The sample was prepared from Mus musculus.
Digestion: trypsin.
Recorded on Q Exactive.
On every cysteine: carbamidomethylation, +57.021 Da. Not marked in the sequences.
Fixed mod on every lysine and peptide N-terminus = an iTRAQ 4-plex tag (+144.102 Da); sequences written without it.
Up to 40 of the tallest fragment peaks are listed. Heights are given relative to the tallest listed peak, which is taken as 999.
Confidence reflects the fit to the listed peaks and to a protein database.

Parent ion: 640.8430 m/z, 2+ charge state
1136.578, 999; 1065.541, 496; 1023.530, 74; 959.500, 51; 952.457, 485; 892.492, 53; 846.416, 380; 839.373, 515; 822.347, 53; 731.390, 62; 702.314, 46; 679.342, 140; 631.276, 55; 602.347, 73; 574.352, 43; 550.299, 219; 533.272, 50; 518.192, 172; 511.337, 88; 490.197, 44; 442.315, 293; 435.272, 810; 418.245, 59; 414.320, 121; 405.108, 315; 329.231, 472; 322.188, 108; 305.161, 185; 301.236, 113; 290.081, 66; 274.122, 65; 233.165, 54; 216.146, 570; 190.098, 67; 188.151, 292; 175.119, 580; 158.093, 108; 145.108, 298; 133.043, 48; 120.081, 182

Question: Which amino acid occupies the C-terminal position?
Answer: The residue is arginine (R).

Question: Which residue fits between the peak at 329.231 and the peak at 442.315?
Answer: The interval measures 113.084 and matches leucine or isoleucine (L/I), residue mass 113.084.

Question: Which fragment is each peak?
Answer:
175.119	y1
322.188	y2
435.272	y3
550.299	y4
679.342	y5
839.373	y6
952.457	y7
1065.541	y8
533.272	y8++
216.146	b1
329.231	b2
442.315	b3
602.347	b4
731.390	b5
846.416	b6
959.500	b7
158.093	y1-NH3
305.161	y2-NH3
418.245	y3-NH3
822.347	y6-NH3
188.151	a1
301.236	a2
414.320	a3
574.352	a4
274.122	int. LC
290.081	int. CE
405.108	int. CED
518.192	int. LCED
120.081	Imm-F
133.043	Imm-C(cam)
145.108	tag ion

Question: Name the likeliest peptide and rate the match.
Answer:
* ALLCEDLFR - confident, 99%

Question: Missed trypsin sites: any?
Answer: Count: 0.